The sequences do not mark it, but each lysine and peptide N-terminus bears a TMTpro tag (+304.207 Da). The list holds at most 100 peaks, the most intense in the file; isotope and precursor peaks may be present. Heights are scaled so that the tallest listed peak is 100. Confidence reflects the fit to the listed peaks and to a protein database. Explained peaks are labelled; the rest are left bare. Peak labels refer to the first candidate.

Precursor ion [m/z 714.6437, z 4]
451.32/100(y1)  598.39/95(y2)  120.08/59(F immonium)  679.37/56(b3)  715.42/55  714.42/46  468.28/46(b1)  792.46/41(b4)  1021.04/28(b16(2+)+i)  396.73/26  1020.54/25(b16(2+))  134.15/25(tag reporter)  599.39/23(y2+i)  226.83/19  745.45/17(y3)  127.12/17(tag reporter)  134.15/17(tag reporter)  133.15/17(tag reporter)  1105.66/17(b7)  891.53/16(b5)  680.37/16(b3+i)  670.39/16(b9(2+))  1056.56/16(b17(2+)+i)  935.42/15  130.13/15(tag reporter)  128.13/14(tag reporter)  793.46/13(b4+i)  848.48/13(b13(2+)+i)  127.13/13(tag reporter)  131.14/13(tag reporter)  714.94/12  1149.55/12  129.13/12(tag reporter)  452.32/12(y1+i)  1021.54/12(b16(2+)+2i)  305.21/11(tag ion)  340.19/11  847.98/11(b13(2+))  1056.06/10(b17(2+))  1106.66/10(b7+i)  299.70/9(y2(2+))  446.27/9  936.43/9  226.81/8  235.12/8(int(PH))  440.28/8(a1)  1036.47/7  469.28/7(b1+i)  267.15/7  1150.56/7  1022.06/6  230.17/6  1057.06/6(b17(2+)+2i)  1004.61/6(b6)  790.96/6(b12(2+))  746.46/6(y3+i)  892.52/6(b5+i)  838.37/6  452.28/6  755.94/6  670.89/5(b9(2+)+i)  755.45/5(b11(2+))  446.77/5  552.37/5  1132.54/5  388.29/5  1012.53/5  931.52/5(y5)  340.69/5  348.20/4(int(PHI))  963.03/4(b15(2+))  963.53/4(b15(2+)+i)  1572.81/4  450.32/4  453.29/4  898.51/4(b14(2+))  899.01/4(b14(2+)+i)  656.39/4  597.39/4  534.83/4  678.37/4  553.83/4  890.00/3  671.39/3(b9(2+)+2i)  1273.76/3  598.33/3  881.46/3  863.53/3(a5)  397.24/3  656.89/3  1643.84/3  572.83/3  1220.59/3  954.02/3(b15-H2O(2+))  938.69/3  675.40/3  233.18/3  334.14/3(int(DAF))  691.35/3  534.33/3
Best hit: YPNLVLTPHIGANTEDAFFK (very high, 99%)
Molecular formula: C121[13C]14H205N27[15N]4O36; Precursor error: -2.0 ppm; Share of listed intensity explained: 71%; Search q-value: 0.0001; Stretches of unproven order: P2-N3, P8-H9, I10-G11

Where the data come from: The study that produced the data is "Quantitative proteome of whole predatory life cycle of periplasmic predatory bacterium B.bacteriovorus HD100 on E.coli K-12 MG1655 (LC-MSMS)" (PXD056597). Sampled organism(s): Bdellovibrio bacteriovorus HD100. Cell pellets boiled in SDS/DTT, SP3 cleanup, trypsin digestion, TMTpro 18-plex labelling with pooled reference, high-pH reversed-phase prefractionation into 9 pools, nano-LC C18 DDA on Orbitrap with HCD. Recorded for this sample: strain: HD100 and K-12 MG1655; material: cell pellet; genotype: wild type; medium: Ca/HEPES buffer. The peptides come from proteins digested with trypsin. The measurements were made on Orbitrap Fusion Lumos.